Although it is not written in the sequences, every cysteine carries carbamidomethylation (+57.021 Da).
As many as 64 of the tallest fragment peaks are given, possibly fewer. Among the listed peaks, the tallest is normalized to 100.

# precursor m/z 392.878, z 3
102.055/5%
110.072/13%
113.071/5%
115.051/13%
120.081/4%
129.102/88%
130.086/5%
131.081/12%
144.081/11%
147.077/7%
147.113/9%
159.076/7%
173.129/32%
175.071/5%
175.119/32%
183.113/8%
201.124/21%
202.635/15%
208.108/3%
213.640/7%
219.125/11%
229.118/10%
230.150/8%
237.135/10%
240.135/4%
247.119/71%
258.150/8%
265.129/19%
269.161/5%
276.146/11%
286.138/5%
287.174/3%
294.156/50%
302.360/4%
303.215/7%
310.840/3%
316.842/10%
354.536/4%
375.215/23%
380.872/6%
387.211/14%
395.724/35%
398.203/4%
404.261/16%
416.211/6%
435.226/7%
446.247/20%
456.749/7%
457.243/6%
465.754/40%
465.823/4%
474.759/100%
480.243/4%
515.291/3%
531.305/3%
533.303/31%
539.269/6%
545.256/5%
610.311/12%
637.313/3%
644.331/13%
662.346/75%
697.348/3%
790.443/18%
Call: [Formyl]-SIGTKEETKR
Match probability: 0.65
Other contenders: S[Formyl]IGTKEETKR, 0.25
Too few site-determining ions to place the modification firmly.
Taxon: Saccharomyces cerevisiae
Identified fragments for the leading candidate:
| m/z | ion |
|---|---|
| 474.759 | y8++ |
| 662.346 | y5 |
| 465.754 | y8-H2O++ |
| 395.724 | y6++ |
| 175.119 | y1 |
| 533.303 | y4 |
| 201.124 | a2 |
| 446.247 | y7++ |
| 790.443 | y6 |
| 404.261 | y3 |
| 202.635 | y3++ |
| 387.211 | y6-NH3++ |
| 644.331 | b6 |
| 131.081 | internal GT-CO |
| 229.118 | b2 |
| 316.842 | y8+++ |
| 258.150 | y4-H2O++ |
| 230.150 | internal TK |
| 303.215 | y2 |
| 159.076 | internal GT |
| 416.211 | internal GTKE |
| 286.138 | b3 |
| 269.161 | internal GTK-H2O |
| 102.055 | E immonium |
| 354.536 | y9+++ |
| 515.291 | y4-H2O |
| 531.305 | y9++ |
| 287.174 | internal GTK |

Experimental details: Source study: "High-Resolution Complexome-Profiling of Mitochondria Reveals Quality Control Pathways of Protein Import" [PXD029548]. The sample material stems from Saccharomyces cerevisiae. Mitochondria (1 mg) isolated by differential centrifugation, solubilised in 1% digitonin, separated by blue native gradient PAGE, cryo-sliced (300 µm); slices digested and analysed by LC-MS/MS on an Orbitrap Exploris 480. Experimental condition: material: isolated mitochondria; extract: digitonin-solubilised protein complexes, blue native gel slice; fraction: gel slice 113. Digested with trypsin. The data come from Orbitrap Exploris 480.